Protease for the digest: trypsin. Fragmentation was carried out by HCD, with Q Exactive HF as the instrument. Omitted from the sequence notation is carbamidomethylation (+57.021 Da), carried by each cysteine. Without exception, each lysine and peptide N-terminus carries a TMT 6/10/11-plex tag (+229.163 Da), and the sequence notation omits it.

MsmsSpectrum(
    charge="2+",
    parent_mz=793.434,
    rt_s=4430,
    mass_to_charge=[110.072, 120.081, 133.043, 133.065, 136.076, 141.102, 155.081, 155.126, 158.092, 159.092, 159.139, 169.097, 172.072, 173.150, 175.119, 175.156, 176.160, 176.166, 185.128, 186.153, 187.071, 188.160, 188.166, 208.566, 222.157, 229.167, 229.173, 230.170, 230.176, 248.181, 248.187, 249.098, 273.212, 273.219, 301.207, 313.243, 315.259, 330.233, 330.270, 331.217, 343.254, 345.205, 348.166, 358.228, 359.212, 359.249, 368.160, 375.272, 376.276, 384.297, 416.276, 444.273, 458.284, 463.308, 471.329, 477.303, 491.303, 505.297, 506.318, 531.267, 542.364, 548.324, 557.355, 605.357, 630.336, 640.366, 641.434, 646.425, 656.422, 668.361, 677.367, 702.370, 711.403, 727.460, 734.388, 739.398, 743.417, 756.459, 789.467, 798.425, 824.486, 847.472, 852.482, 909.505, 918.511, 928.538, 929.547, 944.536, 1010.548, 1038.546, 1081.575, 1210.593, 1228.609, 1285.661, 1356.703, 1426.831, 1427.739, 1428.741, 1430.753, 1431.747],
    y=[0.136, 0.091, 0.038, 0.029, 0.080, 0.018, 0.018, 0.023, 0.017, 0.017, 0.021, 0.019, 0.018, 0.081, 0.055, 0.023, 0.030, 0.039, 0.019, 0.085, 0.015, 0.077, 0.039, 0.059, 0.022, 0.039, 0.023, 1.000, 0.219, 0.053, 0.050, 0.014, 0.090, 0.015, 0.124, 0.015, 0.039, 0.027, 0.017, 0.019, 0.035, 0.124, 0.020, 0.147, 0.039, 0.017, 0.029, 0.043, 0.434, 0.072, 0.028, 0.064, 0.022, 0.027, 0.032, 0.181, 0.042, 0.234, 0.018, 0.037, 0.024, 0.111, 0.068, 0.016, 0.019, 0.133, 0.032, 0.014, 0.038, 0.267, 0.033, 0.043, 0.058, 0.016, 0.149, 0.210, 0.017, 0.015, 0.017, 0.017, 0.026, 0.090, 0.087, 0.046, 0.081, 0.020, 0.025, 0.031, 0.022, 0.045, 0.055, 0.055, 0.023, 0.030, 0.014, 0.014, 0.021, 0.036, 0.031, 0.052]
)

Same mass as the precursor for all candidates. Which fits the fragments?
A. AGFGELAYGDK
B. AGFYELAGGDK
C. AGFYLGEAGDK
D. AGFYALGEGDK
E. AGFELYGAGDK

Choice D (AGFYALGEGDK). The b and y ion matches total 10 for A, 14 for B, 12 for C, 18 for D and 10 for E.

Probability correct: 0.99
Fragment matches:
immonium F: 120.081
immonium Y: 136.076
AL internal: 185.128
GE internal: 187.071
whole tag: 230.170
a(1)+: 273.212
b(1)+: 301.207
a(2)+: 330.233
b(2)+: 358.228
y(1)-NH3+: 359.249
GFY internal: 368.160
y(1)+: 376.276
a(3)+: 477.303
y(2)+: 491.303
b(3)+: 505.297
y(3)+: 548.324
a(4)+: 640.366
b(4)+: 668.361
y(4)+: 677.367
a(5)+: 711.403
y(5)+: 734.388
b(5)+: 739.398
a(6)+: 824.486
y(6)+: 847.472
b(6)+: 852.482
b(7)+: 909.505
y(7)+: 918.511
a(8)+: 1010.548
b(8)+: 1038.546
y(8)+: 1081.575
b(10)+: 1210.593
y(10)+: 1285.661